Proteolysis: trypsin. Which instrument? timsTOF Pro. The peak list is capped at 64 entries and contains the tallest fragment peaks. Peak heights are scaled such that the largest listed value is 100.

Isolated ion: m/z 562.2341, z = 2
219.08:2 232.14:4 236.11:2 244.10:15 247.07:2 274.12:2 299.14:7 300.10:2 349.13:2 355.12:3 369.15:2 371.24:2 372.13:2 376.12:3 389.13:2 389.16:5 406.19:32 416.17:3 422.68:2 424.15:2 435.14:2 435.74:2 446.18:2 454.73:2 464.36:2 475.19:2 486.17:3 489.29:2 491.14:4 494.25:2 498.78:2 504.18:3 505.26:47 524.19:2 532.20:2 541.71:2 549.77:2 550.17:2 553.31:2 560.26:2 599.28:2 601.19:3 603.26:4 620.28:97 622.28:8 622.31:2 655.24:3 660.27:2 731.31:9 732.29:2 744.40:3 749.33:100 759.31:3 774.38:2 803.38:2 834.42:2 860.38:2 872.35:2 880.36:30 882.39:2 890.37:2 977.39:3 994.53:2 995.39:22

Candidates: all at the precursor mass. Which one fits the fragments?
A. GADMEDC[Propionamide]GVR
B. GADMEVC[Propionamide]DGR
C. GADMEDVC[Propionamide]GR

C: GADMEDVC[Propionamide]GR. Matched b and y ion counts: 7 for A, 7 for B and 9 for C.

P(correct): 99%
Identified fragments: {"219.08": "int DM-CO", "232.14": "y2", "244.10": "b3", "247.07": "int DM", "376.12": "int DME", "389.16": "y3-NH3", "406.19": "y3", "486.17": "b5-H2O", "491.14": "int DMED", "504.18": "b5", "505.26": "y4", "601.19": "b6-H2O", "603.26": "y5-NH3", "620.28": "y5", "731.31": "y6-H2O", "732.29": "y6-NH3", "749.33": "y6", "880.36": "y7", "977.39": "y8-H2O", "995.39": "y8"}